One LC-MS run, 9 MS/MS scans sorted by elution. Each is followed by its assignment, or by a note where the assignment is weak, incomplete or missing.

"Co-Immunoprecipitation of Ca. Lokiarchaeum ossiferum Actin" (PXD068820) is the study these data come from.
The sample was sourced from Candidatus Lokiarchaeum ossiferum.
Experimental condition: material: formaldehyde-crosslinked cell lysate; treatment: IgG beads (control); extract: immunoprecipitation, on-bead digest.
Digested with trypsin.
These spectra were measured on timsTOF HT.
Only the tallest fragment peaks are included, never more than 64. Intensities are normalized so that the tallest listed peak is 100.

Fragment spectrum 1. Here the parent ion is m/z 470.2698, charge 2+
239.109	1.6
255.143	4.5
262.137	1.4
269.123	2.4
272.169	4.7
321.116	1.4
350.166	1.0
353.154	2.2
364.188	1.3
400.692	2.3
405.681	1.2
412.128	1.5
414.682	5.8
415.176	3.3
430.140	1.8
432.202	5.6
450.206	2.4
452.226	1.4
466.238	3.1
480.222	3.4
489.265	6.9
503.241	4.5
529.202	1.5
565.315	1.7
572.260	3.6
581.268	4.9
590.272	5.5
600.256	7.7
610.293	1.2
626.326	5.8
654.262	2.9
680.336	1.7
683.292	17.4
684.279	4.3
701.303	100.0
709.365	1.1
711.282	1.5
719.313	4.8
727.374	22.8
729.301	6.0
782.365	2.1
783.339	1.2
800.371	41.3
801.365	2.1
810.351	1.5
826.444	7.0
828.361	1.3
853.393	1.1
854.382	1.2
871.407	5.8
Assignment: no confident match

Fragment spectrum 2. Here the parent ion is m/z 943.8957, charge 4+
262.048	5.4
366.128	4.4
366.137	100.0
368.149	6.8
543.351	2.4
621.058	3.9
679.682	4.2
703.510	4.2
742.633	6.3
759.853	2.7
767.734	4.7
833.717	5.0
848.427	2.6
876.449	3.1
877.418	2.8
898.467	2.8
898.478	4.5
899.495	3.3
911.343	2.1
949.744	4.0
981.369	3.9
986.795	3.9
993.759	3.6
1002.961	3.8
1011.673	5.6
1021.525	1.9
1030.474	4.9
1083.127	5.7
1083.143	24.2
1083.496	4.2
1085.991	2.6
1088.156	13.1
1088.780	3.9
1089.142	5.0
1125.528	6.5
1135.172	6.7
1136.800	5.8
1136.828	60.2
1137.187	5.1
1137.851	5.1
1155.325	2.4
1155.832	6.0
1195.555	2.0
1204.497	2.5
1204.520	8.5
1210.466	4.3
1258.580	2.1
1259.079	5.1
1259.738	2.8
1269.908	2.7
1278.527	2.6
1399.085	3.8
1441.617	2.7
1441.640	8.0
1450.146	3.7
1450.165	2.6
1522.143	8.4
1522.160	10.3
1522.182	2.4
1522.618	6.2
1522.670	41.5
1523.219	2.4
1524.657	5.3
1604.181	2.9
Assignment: no reliable match

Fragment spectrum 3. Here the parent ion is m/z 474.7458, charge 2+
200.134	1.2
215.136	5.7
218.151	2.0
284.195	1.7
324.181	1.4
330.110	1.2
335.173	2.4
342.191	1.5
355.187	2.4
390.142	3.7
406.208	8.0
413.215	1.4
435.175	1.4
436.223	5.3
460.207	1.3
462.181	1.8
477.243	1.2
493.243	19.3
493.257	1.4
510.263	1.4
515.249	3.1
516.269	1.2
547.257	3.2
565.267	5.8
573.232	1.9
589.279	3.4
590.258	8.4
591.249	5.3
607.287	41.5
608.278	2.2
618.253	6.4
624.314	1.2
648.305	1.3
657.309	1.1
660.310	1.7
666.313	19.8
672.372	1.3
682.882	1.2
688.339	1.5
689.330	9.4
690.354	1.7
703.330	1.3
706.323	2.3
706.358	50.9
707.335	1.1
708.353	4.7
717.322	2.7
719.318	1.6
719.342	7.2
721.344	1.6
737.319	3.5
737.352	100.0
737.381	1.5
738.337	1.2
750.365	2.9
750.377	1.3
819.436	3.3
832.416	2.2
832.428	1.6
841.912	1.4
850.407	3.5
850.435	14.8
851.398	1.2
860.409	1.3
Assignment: EIVNSGMAK
Estimated probability: 98%
Molecular formula: C39H69N11O14S
Fragment annotation: 215.136: a2+, 218.151: y2+, 390.142: NSGM internal, 406.208: y4+, 493.243: y5+, 589.279: y6-H2O+, 590.258: y6-NH3+, 607.287: y6+, 688.339: y7-H2O+, 689.330: y7-NH3+, 706.358: y7+, 819.436: y8+

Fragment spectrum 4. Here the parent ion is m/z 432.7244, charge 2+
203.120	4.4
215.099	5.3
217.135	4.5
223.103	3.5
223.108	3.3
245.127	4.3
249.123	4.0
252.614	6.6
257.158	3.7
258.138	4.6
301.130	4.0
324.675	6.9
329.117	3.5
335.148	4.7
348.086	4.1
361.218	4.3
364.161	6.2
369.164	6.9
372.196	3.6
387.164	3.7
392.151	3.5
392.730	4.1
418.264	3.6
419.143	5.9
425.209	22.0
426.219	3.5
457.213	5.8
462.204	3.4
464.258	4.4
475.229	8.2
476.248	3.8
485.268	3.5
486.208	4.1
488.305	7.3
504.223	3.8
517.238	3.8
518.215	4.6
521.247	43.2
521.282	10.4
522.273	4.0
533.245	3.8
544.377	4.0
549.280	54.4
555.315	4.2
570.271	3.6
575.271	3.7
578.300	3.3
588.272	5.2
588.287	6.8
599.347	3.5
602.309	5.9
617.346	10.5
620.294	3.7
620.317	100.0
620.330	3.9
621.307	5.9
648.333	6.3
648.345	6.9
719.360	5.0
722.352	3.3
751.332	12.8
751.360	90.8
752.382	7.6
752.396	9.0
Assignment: IMVC(+57.02)SVR
Estimated probability: 45%
Fragment annotation: 217.135: a2+, 245.127: b2+, 252.614: y4-NH3++, 257.158: y2-NH3+, 361.218: y3+, 504.223: b4+, 521.247: y4+, 602.309: y5-H2O+, 620.317: y5+, 751.360: y6+

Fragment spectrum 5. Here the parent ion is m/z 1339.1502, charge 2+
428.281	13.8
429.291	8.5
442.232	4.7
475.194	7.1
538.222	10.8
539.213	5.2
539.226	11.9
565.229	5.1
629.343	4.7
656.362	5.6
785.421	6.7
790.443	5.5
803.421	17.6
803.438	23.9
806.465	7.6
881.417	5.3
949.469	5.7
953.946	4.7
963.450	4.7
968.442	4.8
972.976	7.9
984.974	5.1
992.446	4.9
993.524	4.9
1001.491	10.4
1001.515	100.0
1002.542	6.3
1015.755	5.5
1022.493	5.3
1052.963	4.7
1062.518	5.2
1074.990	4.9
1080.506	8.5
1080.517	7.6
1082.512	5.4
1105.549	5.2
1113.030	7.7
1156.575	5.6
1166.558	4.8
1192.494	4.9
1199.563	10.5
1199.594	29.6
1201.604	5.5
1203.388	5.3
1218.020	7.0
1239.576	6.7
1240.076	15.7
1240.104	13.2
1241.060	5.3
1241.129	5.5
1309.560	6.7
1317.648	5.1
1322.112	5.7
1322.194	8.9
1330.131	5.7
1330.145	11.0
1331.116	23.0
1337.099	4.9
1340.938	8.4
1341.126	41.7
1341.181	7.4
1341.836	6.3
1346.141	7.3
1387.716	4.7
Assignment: no peptide assigned

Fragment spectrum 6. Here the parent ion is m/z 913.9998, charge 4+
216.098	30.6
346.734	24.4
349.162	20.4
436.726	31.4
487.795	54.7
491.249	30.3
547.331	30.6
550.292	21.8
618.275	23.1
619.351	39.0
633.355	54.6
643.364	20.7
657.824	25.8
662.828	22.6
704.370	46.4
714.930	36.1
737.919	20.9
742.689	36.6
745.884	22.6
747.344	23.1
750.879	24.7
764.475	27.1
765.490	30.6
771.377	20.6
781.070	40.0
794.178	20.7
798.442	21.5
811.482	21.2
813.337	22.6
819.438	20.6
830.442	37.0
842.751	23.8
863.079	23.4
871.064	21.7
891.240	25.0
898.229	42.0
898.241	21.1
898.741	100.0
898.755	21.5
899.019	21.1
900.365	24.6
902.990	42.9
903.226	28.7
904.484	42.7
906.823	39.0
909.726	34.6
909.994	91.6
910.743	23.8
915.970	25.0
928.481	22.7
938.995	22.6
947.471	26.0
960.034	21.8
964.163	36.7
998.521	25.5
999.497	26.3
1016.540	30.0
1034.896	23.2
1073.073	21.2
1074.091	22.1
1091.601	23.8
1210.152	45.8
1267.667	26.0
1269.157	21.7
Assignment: no confident match

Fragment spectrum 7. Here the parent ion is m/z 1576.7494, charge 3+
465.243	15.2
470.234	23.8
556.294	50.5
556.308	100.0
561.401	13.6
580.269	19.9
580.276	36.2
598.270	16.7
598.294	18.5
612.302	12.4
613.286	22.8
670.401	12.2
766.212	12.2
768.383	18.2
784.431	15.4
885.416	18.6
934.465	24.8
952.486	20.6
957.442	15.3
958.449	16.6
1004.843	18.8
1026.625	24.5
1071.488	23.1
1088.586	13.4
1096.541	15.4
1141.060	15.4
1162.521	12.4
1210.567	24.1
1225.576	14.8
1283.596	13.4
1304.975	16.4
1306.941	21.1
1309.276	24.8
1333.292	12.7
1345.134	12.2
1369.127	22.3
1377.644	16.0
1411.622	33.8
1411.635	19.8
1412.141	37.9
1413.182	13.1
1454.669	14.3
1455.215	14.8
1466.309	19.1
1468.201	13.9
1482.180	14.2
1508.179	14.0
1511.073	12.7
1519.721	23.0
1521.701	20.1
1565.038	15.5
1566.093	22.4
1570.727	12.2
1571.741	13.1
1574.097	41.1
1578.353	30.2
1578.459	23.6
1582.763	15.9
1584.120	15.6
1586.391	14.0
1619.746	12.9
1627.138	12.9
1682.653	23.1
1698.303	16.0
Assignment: no peptide assigned

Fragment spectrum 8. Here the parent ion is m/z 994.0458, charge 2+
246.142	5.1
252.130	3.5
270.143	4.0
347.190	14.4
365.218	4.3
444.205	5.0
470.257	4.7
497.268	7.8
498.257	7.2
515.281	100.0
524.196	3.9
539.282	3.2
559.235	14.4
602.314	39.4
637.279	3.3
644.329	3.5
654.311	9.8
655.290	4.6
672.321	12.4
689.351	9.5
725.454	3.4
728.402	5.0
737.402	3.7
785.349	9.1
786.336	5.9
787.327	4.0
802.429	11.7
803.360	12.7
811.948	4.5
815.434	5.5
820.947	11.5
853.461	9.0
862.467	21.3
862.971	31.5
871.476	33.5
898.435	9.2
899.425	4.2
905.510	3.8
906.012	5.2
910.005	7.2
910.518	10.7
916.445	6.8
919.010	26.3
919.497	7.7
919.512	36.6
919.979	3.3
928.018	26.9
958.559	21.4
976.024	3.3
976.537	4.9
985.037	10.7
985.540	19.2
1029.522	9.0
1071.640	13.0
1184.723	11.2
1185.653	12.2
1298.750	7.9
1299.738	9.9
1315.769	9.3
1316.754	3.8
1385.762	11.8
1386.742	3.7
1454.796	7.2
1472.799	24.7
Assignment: HQILGPGVNLIRSPLC(+57.02)GR
Estimated probability: 30%
Fragment annotation: 602.314: y5+, 672.321: y6-NH3+, 689.351: y6+, 985.037: prec-H2O++, 985.540: prec-NH3++, 1185.653: y10+, 1298.750: b12+

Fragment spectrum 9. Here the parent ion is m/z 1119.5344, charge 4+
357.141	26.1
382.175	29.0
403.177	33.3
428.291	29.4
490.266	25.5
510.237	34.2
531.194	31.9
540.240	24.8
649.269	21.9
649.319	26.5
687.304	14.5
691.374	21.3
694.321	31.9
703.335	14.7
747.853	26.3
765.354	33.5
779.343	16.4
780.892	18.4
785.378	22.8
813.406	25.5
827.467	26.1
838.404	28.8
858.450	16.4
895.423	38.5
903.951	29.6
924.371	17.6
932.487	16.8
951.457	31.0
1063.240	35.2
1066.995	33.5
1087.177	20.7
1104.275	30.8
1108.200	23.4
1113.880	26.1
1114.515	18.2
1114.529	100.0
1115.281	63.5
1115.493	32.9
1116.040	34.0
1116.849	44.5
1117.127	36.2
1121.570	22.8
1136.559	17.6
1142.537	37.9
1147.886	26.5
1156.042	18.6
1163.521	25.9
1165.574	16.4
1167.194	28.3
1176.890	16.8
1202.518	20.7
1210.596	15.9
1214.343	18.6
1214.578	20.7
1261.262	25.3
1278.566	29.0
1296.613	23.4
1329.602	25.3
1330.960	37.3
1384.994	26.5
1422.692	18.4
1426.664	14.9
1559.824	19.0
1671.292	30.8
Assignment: unidentified